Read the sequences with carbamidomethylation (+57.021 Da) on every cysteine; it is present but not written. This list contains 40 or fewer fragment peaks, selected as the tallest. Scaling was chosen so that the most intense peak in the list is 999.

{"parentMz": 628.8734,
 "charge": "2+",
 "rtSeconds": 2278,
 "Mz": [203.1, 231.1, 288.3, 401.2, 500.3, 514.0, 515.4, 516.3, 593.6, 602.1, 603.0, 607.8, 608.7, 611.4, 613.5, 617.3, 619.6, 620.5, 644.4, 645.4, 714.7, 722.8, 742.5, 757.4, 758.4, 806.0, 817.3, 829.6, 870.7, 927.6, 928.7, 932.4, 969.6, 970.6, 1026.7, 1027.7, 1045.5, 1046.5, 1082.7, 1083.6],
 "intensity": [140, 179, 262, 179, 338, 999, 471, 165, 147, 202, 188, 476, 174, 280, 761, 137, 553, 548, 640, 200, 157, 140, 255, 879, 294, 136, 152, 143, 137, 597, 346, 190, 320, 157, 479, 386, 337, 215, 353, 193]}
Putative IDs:
* MVVGLLENLLR [0.99]
Chemical formula: C56H101N15O15S | Monoisotopic mass: 1255.7322 Da | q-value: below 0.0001 | Residues the ladder does not order: M1-V2
Ions assigned: y_2 (288.3), y_3 (401.2), y_4 (515.4), y_5 (644.4), y_6 (757.4), y_7 (870.7), y_8 (927.6), y_9 (1026.7), y_9(2+) (514.0), b_2 (231.1), b_5 (500.3), b_6 (613.5), b_7 (742.5), b_9 (969.6), b_10 (1082.7), a_2 (203.1), prec-18(2+) (619.6), y_4 isotope (516.3), y_5 isotope (645.4), y_6 isotope (758.4), y_8 isotope (928.7), b_9 isotope (970.6), y_9 isotope (1027.7), b_10 isotope (1083.6)

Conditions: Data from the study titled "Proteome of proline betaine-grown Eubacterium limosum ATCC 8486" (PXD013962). The specimen is from Eubacterium limosum. Experimental condition: strain: ATCC 8486; material: cells; medium: defined medium with 50 mM proline betaine; treatment: growth substrate proline betaine. Digestion of the proteins employed trypsin. The mass spectrometer used for acquisition was Orbitrap Fusion. Fragments were measured at unit resolution, so match them within 0.5 m/z.